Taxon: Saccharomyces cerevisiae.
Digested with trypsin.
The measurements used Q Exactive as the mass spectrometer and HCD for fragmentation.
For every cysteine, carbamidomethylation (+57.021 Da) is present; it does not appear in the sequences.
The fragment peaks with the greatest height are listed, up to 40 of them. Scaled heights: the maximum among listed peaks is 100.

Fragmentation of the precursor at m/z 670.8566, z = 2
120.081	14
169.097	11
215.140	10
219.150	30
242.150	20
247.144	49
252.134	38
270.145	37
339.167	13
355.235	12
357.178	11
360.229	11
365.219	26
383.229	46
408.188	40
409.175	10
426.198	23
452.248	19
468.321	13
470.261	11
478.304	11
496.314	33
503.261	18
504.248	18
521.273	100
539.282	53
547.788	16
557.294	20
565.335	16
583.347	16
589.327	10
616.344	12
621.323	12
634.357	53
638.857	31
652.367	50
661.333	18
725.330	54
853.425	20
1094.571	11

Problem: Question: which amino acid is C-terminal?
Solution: Residue: lysine (K).

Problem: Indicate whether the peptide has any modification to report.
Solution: Modified: yes (oxidation on M9).

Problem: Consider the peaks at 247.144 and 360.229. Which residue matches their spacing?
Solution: For a gap of 113.085, the match is leucine or isoleucine (L/I), with residue mass 113.084.

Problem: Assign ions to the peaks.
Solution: 725.33 (y6) | 853.43 (y7 +K) | 1094.57 (y9 +LQ) | 547.79 (y9^2+) | 621.32 (y10^2+ +F) | 247.14 (b2 +VF) | 360.23 (b3 +L) | 661.33 (y6-64) | 589.33 (y10-64^2+) | 219.15 (a2) | 638.86 (precursor-64^2+) | 503.26 (int KPYN) | 120.08 (immonium F)

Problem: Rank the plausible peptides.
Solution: VFLQKPYNM(ox)GK (almost certain)

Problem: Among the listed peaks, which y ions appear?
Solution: y6, y7, y9 and y10.

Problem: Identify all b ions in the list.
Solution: b2 and b3.

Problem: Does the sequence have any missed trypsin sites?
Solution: None.